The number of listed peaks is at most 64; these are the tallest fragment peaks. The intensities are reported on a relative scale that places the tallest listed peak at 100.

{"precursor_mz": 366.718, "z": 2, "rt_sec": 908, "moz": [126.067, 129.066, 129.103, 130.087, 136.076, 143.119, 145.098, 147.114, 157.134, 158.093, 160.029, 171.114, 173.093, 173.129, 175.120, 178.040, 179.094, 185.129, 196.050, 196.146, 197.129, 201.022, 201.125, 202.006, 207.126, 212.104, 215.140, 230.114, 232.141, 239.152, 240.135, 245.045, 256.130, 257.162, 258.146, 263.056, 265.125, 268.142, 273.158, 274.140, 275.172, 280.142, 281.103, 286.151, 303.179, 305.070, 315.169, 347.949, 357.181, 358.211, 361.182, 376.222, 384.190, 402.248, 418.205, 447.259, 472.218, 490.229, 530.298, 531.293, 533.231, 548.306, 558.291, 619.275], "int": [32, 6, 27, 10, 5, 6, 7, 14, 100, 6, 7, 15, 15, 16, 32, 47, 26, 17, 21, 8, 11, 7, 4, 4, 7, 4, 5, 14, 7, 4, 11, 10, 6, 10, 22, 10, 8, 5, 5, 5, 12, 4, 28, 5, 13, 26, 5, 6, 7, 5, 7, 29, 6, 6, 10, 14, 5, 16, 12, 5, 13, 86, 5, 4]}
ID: AITATQK
Reliability: almost certain
Mods: none
Monoisotopic mass: 731.4178 Da
Share of listed intensity explained: 41%
Cleavages seen: 5 of 6
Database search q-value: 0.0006
Cleavage: one end was not made by the enzyme
Order taken from the database: A1-I2
Peak assignments:
ion	m/z
y1-H2O	129.103
y1-NH3	130.087
y1	147.114
a2	157.134
b2	185.129
internal-TAT-H2O	256.130
y2-H2O	257.162
y2-NH3	258.146
internal-TAT	274.140
y2	275.172
y3-H2O	358.211
y3	376.222
y4	447.259
y5-H2O	530.298
y5	548.306

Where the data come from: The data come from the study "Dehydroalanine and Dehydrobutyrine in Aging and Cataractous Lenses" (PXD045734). The sample comes from Homo sapiens. Recorded for this sample: material: lens fiber cells; extract: urea-insoluble fraction; lens region: inner nucleus. The protein sample was treated with trypsin for digestion. MS instrument: Q Exactive | fragmentation: HCD.